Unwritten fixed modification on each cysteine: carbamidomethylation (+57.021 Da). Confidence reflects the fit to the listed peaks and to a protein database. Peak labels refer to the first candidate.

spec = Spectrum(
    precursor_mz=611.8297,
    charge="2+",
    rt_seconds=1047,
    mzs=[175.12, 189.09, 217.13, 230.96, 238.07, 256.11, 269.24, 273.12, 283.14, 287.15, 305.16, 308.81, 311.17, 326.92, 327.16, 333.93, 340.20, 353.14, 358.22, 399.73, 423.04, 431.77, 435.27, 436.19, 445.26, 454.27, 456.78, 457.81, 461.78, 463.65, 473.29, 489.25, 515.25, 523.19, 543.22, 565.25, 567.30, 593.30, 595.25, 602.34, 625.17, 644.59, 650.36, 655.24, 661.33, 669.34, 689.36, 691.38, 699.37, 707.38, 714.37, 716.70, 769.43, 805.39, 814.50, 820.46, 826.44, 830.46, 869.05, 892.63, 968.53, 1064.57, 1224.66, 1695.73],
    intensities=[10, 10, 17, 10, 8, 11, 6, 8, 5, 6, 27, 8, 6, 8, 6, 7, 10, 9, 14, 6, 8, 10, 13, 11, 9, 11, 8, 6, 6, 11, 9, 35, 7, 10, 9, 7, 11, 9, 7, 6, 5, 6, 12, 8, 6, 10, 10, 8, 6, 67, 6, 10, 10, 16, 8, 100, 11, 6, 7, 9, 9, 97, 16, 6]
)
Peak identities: 175.12 = y1, 273.12 = internal GNT, 305.16 = y2-NH3, 435.27 = y3, 650.36 = y5, 669.34 = b7-H2O, 689.36 = y6-H2O, 707.38 = y6, 820.46 = y7, 1064.57 = y9
Proposed peptide: SAPFLGNTIFR
Match confidence: 0.99
Competing matches: nothing close
Modified residues: none; Chemical formula: C57H87N15O15; Precursor mass error: -4.7 ppm; Matched intensity: 42%; Backbone bonds with an ion: 6 of 10; Taxon: Halobacterium salinarum

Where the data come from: Derived from Halobacterium salinarum NRC-1. Cell envelopes isolated by ultracentrifugation and sucrose gradient; proteins isolated by methanol/chloroform/water extraction, then reduced, alkylated, trypsin-digested and C18-desalted; reversed-phase UHPLC on ESI-Q-TOF (maXis II), positive mode, data-dependent MS/MS. Conditions of this sample: strain: NRC-1; material: cell envelope extract; extract: cell envelope proteins, tryptic digest. The proteins had been digested by trypsin. MS instrument: maXis.